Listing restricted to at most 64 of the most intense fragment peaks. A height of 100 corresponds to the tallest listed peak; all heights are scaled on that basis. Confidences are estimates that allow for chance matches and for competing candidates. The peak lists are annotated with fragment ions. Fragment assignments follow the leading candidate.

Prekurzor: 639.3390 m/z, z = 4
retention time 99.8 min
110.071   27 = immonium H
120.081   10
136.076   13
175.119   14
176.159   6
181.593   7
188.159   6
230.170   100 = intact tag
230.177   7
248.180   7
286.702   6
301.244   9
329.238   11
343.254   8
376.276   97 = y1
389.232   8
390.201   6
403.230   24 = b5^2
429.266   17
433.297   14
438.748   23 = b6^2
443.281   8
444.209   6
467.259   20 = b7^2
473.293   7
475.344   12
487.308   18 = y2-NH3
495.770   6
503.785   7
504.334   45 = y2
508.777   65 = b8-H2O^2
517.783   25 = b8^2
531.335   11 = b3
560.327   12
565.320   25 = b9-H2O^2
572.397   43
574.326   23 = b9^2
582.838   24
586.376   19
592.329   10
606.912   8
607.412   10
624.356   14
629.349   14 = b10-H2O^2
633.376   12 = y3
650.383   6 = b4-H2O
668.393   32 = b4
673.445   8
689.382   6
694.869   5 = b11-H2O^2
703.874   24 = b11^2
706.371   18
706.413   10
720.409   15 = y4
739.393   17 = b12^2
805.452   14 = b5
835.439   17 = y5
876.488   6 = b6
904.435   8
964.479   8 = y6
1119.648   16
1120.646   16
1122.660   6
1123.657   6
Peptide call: (tmt)-TLSHHAGTLQMALEDSEQK(tmt)
Confidence: very high, 99%
Modifications: a TMT 6/10/11-plex tag on the N-terminus and a TMT 6/10/11-plex tag on K19
Precursor error: +0.2 ppm
Share of listed intensity explained: 61%
Bonds covered: 15 of 18
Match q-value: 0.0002
Observed mass: 2553.327 Da

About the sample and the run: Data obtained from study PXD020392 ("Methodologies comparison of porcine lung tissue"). Species sampled: Sus scrofa domesticus. Recorded for this sample: material: lung tissue; tmt mix: control and hydrogen sulfide inhalation lung samples; fraction: fraction 4. Peptides were generated by digestion with trypsin. The instrument in this experiment was Orbitrap Fusion Lumos; ions were fragmented by HCD.